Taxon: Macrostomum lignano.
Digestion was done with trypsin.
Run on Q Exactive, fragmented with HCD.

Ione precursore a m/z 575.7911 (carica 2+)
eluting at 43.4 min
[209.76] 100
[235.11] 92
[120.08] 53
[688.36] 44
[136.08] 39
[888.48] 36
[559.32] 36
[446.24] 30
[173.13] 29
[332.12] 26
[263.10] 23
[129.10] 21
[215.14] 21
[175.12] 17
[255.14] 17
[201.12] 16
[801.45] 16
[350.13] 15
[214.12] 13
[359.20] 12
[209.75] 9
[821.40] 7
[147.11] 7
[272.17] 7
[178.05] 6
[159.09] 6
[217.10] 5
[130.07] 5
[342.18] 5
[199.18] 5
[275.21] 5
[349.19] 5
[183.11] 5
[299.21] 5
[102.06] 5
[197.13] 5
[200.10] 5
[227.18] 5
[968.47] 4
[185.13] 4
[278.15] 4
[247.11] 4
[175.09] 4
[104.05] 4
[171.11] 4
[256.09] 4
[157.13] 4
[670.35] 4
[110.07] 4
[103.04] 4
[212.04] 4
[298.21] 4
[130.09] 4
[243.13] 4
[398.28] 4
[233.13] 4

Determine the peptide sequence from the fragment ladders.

The precursor m/z of 575.7911 at charge 2+ translates to a neutral mass of 1149.568 Da.

y ions: C-terminus first, starting mass water plus a proton (19.018):
y1 175.12: +156.10 = R
y2 272.17: +97.05 = P
y3 359.20: +87.03 = S
y4 446.24: +87.04 = S
y5 559.32: +113.08 = L/I
y6 688.36: +129.04 = E
y7 801.45: +113.09 = L/I
y8 888.48: +87.03 = S
From the end of the y ladder to the whole peptide (MH+): 262.09 = possibly D + F, or M + M

b series | from N-terminus | start H+ (1.007):
b2 263.10: +262.09 = possibly D + F, or M + M
b3 350.13: +87.03 = S

These singly charged ions give only part of the sequence: [gap 262.09]SLELSSPR. Each L may be isoleucine.

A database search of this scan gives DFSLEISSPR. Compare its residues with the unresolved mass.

- DF: calculated 262.095, observed 262.09
Total: 1149.567 Da calculated, 1149.568 Da from the precursor.

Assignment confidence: almost certain, 99%
What each peak is: y1 (175.12), y2 (272.17), y3 (359.20), y4 (446.24), y5 (559.32), y6 (688.36), y7 (801.45), y8 (888.48), b2 (263.10), b3 (350.13), y2-NH3 (255.14), y3-NH3 (342.18), y6-H2O (670.35), b3-H2O (332.12), a2 (235.11), SL-CO internal (173.13), SL-H2O internal (183.11), SL internal (201.12), LE-CO internal (215.14), LE internal (243.13), imm E (102.06), imm F (120.08)